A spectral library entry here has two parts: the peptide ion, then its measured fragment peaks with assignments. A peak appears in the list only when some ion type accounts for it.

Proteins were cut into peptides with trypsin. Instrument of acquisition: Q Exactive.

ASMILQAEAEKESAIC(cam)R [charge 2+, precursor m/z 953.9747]
m/z:272.107, h:1000, ann:b3-H2O
m/z:1504.740, h:719, ann:y13
m/z:104.054, h:691, ann:Imm-M
m/z:1263.600, h:633, ann:y11
m/z:1192.566, h:440, ann:y10
m/z:290.118, h:425, ann:b3
m/z:1063.523, h:393, ann:y9
m/z:1374.615, h:355, ann:y12-NH3
m/z:1391.660, h:328, ann:y12
m/z:863.437, h:306, ann:y7
m/z:403.201, h:272, ann:b4
m/z:606.305, h:266, ann:y5
m/z:735.344, h:263, ann:y6
m/z:992.479, h:246, ann:y8
m/z:375.208, h:236, ann:a4
m/z:175.119, h:165, ann:y1
m/z:242.151, h:146, ann:int LQ
m/z:217.137, h:100, ann:int MI-CO
m/z:318.123, h:64, ann:y2-NH3
m/z:159.077, h:55, ann:b2
m/z:752.870, h:52, ann:y13++
m/z:516.282, h:47, ann:b5
m/z:245.132, h:46, ann:int MI
m/z:448.230, h:42, ann:y3
m/z:141.066, h:35, ann:b2-H2O
m/z:219.080, h:35, ann:int SM
m/z:332.165, h:33, ann:int SMI
m/z:335.149, h:33, ann:y2
m/z:227.175, h:27, ann:int IL
m/z:101.072, h:26, ann:Imm-Q
Confidence: 0.99

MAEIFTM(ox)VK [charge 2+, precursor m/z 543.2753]
m/z:129.103, h:1000, ann:y1-H2O
m/z:104.054, h:964, ann:Imm-M
m/z:175.090, h:833, ann:a2
m/z:120.081, h:693, ann:Imm-F
m/z:203.085, h:434, ann:b2
m/z:147.113, h:310, ann:y1
m/z:332.129, h:291, ann:b3
m/z:130.087, h:255, ann:y1-NH3
m/z:577.336, h:252, ann:y5-CH4SO
m/z:102.056, h:235, ann:Imm-E
m/z:494.263, h:199, ann:y4
m/z:430.267, h:143, ann:y4-CH4SO
m/z:641.333, h:142, ann:y5
m/z:329.219, h:118, ann:y3-CH4SO
m/z:246.181, h:114, ann:y2
m/z:690.415, h:100, ann:y6-CH4SO
m/z:393.216, h:92, ann:y3
m/z:754.411, h:52, ann:y6
m/z:819.457, h:52, ann:y7-CH4SO
m/z:378.150, h:47, ann:int FTM(ox)-H2O
m/z:390.205, h:39, ann:int EIF
m/z:396.158, h:28, ann:int FTM(ox)
Confidence: 0.99

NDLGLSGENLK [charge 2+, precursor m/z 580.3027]
m/z:817.442, h:1000, ann:y8
m/z:230.077, h:899, ann:b2
m/z:129.103, h:560, ann:y1-H2O
m/z:647.334, h:515, ann:y6
m/z:202.082, h:399, ann:a2
m/z:147.113, h:379, ann:y1
m/z:343.161, h:280, ann:b3
m/z:201.124, h:238, ann:int LS
m/z:130.086, h:160, ann:y1-NH3
m/z:560.299, h:142, ann:y5
m/z:374.238, h:138, ann:y3
m/z:930.525, h:130, ann:y9
m/z:183.114, h:98, ann:int LS-H2O
m/z:187.072, h:96, ann:int GE
m/z:173.129, h:95, ann:int LS-CO
m/z:388.143, h:80, ann:int SGEN
m/z:102.055, h:72, ann:Imm-E
m/z:145.061, h:70, ann:int SG
Confidence: 0.99